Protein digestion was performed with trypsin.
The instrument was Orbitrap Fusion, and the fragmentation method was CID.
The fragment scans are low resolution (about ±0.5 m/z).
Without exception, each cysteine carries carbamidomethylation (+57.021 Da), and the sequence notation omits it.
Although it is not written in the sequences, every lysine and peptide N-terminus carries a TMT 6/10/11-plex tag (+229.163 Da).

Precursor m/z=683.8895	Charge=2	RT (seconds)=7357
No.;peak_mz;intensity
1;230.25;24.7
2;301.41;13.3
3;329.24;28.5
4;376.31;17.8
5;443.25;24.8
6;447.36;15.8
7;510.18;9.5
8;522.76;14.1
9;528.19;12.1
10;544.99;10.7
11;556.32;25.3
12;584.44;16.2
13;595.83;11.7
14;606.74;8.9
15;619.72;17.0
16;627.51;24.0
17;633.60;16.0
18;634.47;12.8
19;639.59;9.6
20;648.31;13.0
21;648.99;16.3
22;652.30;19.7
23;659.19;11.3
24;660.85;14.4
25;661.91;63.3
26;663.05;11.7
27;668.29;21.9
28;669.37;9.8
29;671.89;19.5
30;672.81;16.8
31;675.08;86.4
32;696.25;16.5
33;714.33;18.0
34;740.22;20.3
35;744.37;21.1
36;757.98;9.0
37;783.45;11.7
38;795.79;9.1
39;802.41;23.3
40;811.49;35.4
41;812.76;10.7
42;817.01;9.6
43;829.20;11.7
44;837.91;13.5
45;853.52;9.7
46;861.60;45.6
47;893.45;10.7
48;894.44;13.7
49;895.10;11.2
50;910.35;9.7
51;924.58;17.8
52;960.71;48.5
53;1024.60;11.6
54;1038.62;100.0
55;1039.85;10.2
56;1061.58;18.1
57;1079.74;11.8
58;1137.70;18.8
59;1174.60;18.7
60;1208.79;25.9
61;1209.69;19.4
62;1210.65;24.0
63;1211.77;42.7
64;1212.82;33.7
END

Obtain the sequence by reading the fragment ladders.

Neutral precursor mass: 1365.764 Da, from m/z 683.8895 at charge 2+.

y series (read from the C-terminus; start 19.018, water plus a proton):
y(n) 740.22: +721.20 = a gap, left open
y(n) 811.49: +71.27 = A
y(n) 924.58: +113.09 = L/I
y(n) 1038.62: +114.04 = N
Remainder from the last y ion to MH+: 328.15 = V with the terminal +229.16

b series, N-terminal residue first, counted from a proton (1.007):
b1 329.24: +328.23 = V with the terminal +229.16
b2 443.25: +114.01 = N
b3 556.32: +113.07 = L/I
b4 627.51: +71.19 = A
b5 714.33: +86.82 = S
b6 861.60: +147.27 = F
b7 960.71: +99.11 = V
b8 1061.58: +100.87 = T
From the final b ion to the full peptide (MH+, water subtracted): 287.18 = maybe M + R, or T + W; order not shown

Reading, N- to C-terminus: VNLASFVT<gap 287.18> (unresolved stretches are given as masses). Each L may be isoleucine.

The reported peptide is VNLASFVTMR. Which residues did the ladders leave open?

287.18: MR, 287.142 by calculation
Its calculated mass is 1365.764 Da, and the precursor gives 1365.764.

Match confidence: 99%
Fragment annotation:
301.41  a1
329.24  b1
443.25  b2
556.32  b3
627.51  b4
675.08  precursor-H2O²⁺
714.33  b5
740.22  y6
811.49  y7
861.60  b6
924.58  y8
960.71  b7
1038.62  y9
1061.58  b8
1174.60  b9-H2O